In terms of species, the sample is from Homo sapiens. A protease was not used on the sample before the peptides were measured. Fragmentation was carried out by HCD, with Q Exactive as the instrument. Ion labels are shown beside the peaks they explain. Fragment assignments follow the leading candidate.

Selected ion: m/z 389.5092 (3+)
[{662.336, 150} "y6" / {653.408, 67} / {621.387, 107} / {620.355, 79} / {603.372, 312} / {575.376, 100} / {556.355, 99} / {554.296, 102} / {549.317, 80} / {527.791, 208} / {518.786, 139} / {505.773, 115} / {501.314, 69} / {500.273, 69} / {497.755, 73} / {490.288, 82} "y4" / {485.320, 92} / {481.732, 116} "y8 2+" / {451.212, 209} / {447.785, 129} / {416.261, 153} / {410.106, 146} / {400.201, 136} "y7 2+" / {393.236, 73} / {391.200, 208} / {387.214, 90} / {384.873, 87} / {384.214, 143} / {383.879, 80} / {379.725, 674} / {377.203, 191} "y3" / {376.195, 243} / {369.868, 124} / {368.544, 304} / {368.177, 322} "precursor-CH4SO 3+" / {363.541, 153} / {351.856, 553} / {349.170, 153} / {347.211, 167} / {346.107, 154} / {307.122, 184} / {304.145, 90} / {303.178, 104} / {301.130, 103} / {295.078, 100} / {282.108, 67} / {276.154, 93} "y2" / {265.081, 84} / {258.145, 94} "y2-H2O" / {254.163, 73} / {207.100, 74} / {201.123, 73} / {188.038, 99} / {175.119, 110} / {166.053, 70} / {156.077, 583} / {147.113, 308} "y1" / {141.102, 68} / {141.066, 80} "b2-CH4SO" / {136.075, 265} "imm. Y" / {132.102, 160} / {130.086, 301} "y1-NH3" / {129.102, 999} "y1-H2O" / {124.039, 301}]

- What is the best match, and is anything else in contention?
  GM[Oxidation]YHGDLTEK
Confidence: very strong, 99%

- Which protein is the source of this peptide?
  TBC1 domain family member 9B (TBC1D9B, Q66K14), residues 910 to 919.